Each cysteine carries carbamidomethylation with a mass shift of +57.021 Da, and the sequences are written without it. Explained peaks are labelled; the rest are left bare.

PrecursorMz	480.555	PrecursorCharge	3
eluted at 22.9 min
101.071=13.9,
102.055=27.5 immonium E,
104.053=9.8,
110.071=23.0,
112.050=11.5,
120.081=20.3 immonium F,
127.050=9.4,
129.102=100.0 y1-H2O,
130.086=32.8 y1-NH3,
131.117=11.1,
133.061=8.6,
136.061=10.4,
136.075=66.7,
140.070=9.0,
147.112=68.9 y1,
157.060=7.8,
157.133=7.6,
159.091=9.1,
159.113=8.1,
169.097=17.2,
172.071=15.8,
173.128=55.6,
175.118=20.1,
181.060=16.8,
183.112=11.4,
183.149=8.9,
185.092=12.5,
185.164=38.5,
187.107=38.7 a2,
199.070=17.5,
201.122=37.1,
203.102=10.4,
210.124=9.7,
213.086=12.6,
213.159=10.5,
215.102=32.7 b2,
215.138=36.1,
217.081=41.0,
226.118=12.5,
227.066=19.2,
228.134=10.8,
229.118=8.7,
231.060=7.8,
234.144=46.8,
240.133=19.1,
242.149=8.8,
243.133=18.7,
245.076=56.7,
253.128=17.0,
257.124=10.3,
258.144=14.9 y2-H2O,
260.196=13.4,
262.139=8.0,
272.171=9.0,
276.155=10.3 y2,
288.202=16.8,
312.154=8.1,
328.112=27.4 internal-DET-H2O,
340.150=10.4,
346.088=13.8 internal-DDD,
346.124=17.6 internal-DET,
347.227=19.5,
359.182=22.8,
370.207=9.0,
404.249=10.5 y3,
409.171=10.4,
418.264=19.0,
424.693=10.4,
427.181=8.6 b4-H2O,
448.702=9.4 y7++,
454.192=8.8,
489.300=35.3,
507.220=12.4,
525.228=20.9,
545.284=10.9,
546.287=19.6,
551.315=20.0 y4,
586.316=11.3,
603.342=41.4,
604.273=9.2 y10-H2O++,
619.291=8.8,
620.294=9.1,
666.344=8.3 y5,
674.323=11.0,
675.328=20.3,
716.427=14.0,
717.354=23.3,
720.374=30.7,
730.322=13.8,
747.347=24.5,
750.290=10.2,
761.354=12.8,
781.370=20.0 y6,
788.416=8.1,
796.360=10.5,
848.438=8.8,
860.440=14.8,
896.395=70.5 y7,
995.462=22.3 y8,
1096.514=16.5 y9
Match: VDETVDDDFKEK 99%
PTMs: none
Formula: C61H94N14O26
Share of listed intensity explained: 31%
Cleavages seen: 10 of 11
Residues the ladder does not order: V1-D2

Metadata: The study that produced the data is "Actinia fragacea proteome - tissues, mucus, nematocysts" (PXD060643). The sample analysed here came from Actinia fragacea. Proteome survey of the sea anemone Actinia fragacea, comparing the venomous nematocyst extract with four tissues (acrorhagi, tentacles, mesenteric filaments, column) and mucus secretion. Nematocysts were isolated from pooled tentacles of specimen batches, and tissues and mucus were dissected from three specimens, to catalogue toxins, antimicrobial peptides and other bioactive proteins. Sample details: extract: SDT buffer protein extract, trypsin digest. Digestion of the proteins employed trypsin. Instrument = Q Exactive HF; fragmentation = HCD.